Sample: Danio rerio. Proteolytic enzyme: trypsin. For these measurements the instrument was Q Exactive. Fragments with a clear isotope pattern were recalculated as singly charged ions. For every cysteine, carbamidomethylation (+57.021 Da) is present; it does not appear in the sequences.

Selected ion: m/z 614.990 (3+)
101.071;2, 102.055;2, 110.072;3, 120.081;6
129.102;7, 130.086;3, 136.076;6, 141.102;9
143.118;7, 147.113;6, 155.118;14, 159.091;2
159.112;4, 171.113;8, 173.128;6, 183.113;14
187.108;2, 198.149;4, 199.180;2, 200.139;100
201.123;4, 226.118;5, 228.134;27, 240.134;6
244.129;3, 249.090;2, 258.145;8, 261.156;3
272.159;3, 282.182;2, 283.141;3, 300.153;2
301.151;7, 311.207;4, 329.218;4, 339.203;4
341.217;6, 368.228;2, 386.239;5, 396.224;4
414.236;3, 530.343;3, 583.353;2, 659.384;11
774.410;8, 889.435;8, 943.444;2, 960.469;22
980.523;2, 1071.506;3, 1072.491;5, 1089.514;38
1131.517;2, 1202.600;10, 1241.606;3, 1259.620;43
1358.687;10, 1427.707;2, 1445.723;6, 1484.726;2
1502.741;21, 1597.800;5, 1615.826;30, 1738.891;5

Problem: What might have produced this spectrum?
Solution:
#1 NILGSVGIEADDERLNK, probability 99%

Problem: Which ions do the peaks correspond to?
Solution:
- Imm-E, 102.055
- y1-18, 129.102
- y1-17, 130.086
- LG-28 internal, 143.118
- y1, 147.113
- SV-28 internal, 159.112
- LG internal, 171.113
- SV internal, 187.108
- a2, 200.139
- b2, 228.134
- LGS-18 internal, 240.134
- y2-17, 244.129
- LGS internal, 258.145
- y2, 261.156
- GIE internal, 300.153
- GSVG internal, 301.151
- b3, 341.217
- y4, 530.343
- y5, 659.384
- y6, 774.410
- y7, 889.435
- y8-17, 943.444
- y8, 960.469
- y9-18, 1071.506
- y9-17, 1072.491
- y9, 1089.514
- y10, 1202.600
- y11-18, 1241.606
- y11, 1259.620
- y12, 1358.687
- y13-18, 1427.707
- y13, 1445.723
- y14-18, 1484.726
- y14, 1502.741
- y15, 1615.826

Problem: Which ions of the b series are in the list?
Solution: b2 and b3.

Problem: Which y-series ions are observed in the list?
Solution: y1, y2, y4, y5, y6, y7, y8, y9, y10, y11, y12, y13, y14 and y15.